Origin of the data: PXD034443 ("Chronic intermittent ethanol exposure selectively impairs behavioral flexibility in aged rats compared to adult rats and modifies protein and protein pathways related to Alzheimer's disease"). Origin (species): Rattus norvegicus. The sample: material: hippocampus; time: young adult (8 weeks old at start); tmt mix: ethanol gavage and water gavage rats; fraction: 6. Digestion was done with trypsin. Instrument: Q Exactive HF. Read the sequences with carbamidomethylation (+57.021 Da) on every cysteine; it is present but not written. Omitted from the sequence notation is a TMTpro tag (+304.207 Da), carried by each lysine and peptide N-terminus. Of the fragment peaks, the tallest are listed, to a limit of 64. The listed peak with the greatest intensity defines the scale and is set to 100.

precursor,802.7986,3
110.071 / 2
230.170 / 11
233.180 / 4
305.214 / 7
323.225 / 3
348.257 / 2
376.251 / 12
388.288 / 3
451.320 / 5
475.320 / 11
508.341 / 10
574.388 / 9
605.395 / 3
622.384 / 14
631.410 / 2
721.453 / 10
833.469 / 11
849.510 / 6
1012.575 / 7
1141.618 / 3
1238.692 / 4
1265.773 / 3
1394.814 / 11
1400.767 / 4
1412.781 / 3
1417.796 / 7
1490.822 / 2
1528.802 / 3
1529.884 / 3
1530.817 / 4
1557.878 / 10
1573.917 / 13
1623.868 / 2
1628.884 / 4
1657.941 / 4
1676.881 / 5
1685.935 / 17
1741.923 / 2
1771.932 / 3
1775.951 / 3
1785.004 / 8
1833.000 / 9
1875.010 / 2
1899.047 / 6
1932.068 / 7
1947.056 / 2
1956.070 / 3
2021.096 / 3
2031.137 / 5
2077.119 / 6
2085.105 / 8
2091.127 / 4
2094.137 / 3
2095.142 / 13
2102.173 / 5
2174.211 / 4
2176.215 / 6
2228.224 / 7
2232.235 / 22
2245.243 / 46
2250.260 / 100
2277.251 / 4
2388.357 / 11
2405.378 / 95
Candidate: AVVGSDKEYQVNGK (very strong)
Modifications: only the fixed ones; Molecular formula: C88[13C]21H179N21[15N]6O32; Monoisotopic mass: 2405.3736 Da; Explained intensity: 34%; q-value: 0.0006; Termini: one end was not made by the enzyme; Order not shown by the fragments: S5-D6
Ion assignments: y1 (451.320), y2 (508.341), y3 (622.384), y4 (721.453), y5 (849.510), y6 (1012.575), y7 (1141.618), y8 (1573.917), y11 (1833.000), y12 (1932.068), y13 (2031.137), b1 (376.251), b2 (475.320), b3 (574.388), b4 (631.410), b6 (833.469), b7 (1265.773), b8 (1394.814), b9 (1557.878), b10 (1685.935), b11 (1785.004), b12 (1899.047), b13 (1956.070), a1 (348.257), a9 (1529.884), a10 (1657.941), whole tag (305.214)